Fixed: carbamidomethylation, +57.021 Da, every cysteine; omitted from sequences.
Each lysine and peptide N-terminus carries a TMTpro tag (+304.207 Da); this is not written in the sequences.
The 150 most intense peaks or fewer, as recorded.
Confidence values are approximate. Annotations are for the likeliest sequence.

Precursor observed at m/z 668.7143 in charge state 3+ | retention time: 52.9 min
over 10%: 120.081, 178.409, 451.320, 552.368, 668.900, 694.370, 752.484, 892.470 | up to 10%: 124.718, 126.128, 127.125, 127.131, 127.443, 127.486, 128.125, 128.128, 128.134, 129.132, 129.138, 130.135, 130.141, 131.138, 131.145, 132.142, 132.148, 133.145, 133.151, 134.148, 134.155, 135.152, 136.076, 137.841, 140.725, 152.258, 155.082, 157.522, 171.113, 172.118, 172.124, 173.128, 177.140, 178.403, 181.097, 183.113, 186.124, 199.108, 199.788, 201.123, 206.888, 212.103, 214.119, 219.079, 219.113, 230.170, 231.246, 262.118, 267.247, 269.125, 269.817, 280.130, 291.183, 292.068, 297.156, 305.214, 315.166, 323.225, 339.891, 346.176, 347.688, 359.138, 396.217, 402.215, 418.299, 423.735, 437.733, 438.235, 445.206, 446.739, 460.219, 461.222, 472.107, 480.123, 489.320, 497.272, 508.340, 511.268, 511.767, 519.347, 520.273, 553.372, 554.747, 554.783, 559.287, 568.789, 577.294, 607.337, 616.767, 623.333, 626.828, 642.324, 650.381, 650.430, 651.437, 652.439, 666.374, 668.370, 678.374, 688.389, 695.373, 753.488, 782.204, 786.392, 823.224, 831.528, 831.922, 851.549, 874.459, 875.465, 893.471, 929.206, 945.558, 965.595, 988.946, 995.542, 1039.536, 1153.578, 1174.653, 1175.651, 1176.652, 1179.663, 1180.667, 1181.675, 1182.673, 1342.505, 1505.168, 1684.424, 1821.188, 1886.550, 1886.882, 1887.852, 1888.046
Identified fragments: no ion series assigned
Interpretation: no peptide assigned
Precursor neutral mass: 2003.121 Da

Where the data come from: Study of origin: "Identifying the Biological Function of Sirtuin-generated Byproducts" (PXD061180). The analysed material came from Homo sapiens. Sample conditions: strain: HCT116; material: cell lysate; extract: soluble fraction after 48-58 °C heat gradient; multiplexed treatments: water control, O-acetyl-ADP-ribose, ADP-ribose, nicotinamide, NAD, AMP (1 mM each). The protein sample was treated with trypsin for digestion. The fragmentation method was HCD, and the measurements were made on Orbitrap Fusion Lumos.